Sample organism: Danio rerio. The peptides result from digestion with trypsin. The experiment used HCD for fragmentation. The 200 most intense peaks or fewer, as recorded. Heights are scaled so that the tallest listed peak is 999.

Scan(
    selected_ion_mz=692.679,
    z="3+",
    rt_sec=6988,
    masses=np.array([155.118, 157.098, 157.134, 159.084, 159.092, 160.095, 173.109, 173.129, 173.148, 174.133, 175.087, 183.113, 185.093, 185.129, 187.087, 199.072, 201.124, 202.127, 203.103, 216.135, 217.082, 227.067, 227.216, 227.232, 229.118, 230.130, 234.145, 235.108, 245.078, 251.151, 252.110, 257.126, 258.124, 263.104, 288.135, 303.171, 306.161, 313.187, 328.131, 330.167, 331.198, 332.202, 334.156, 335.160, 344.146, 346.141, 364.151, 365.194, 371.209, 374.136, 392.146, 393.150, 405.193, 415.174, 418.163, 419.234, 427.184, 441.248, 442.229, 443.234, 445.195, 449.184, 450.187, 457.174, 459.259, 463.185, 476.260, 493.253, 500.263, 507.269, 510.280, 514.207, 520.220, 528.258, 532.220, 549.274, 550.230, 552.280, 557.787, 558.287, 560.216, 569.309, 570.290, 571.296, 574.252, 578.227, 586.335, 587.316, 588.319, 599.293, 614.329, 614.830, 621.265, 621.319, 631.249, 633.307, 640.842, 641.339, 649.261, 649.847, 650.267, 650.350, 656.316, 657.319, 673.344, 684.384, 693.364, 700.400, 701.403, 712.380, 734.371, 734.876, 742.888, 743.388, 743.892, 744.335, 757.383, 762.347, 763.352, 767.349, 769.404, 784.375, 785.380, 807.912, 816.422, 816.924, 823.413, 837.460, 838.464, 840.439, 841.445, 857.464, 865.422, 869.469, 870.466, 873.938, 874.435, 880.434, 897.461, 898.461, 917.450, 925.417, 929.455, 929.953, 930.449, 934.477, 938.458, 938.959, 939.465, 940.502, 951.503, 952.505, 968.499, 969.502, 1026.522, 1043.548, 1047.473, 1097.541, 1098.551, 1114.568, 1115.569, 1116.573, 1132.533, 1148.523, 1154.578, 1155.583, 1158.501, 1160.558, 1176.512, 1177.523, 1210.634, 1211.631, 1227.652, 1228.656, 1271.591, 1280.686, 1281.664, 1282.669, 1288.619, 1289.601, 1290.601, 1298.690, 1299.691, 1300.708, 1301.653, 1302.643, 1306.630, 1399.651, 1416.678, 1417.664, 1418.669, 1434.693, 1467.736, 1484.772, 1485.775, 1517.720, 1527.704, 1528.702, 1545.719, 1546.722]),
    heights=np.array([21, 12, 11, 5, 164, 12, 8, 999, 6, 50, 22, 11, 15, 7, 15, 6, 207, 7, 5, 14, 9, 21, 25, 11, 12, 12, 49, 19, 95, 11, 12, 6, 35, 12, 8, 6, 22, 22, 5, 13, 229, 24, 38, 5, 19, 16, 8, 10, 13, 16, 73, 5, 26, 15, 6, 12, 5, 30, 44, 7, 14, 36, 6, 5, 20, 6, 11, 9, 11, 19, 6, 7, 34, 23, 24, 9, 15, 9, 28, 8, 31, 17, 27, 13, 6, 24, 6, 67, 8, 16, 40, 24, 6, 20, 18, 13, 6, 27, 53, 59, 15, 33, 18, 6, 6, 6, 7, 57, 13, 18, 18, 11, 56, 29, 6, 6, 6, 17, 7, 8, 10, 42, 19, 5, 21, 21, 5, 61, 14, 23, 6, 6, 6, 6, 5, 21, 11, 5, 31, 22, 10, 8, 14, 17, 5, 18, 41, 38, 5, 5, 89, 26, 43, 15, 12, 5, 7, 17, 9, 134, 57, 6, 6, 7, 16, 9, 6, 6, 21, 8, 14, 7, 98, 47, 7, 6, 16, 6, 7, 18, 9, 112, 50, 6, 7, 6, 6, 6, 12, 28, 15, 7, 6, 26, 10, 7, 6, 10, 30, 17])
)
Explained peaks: [(157.098, "y3-H2O++"), (157.134, "AL-CO internal"), (159.092, "imm W"), (160.095, "imm W M+1"), (173.129, "a2"), (174.133, "a2 M+1"), (183.113, "b2-H2O"), (185.093, "PS internal"), (185.129, "AL internal"), (201.124, "b2"), (202.127, "b2 M+1"), (216.135, "y2-H2O"), (217.082, "ED-CO internal"), (227.067, "ED-H2O internal"), (229.118, "VE internal"), (230.130, "y4++"), (234.145, "y2"), (235.108, "DF-CO internal"), (245.078, "ED internal"), (251.151, "HI internal"), (252.110, "NH internal"), (257.126, "QQ internal"), (258.124, "WA internal"), (263.104, "DF internal"), (306.161, "FW-CO internal"), (313.187, "y3-H2O"), (330.167, "b3"), (331.198, "y3"), (332.202, "y3 M+1"), (334.156, "FW internal"), (335.160, "FW internal M+1"), (344.146, "VED internal"), (365.194, "NHI internal"), (371.209, "WAL internal"), (374.136, "EDF-H2O internal"), (392.146, "EDF internal"), (393.150, "EDF internal M+1"), (405.193, "FWA internal"), (415.174, "YNH internal"), (419.234, "y7++"), (427.184, "b4-H2O"), (441.248, "y4-H2O"), (442.229, "y4-NH3"), (443.234, "y4-NH3 M+1"), (445.195, "b4"), (449.184, "DFW internal"), (450.187, "DFW internal M+1"), (459.259, "y4"), (476.260, "y8++"), (493.253, "NHIQ internal"), (507.269, "HIQQ internal"), (520.220, "DFWA internal"), (528.258, "LYNH internal"), (549.274, "y9-NH3++"), (557.787, "y9++"), (558.287, "y9++ M+1"), (569.309, "y5-H2O"), (570.290, "y5-NH3"), (571.296, "y5-NH3 M+1"), (574.252, "b5-H2O"), (578.227, "EDFW internal"), (587.316, "y5"), (588.319, "y5 M+1"), (614.329, "y10++"), (614.830, "y10++ M+1"), (640.842, "y11-H2O++"), (641.339, "y11-NH3++"), (649.847, "y11++"), (650.350, "y11++ M+1"), (700.400, "y6"), (701.403, "y6 M+1"), (734.371, "y12-NH3++"), (734.876, "y12-NH3++ M+1"), (742.888, "y12++"), (743.388, "y12++ M+1"), (743.892, "y12++ M+2"), (807.912, "y13-NH3++"), (816.422, "y13++"), (816.924, "y13++ M+1"), (837.460, "y7"), (838.464, "y7 M+1"), (865.422, "y14-NH3++"), (873.938, "y14++"), (874.435, "y14++ M+1"), (929.455, "y15-H2O++"), (929.953, "y15-NH3++"), (930.449, "y15-NH3++ M+1"), (934.477, "y8-NH3"), (938.458, "y15++"), (938.959, "y15++ M+1"), (939.465, "y15++ M+2"), (951.503, "y8"), (952.505, "y8 M+1"), (1097.541, "y9-NH3"), (1098.551, "y9-NH3 M+1"), (1114.568, "y9"), (1115.569, "y9 M+1"), (1116.573, "y9 M+2"), (1210.634, "y10-NH3"), (1211.631, "y10-NH3 M+1"), (1227.652, "y10"), (1228.656, "y10 M+1"), (1280.686, "y11-H2O"), (1281.664, "y11-NH3"), (1282.669, "y11-NH3 M+1"), (1298.690, "y11"), (1299.691, "y11 M+1"), (1467.736, "y12-NH3"), (1484.772, "y12"), (1485.775, "y12 M+1")]
Peptide: TVEDFWALYNHIQQPSK - near certain
PTMs: none
Chemical formula: C96H138N24O28
Explained intensity: 79%
Organism: Danio rerio
Measured neutral mass: 2075.015 Da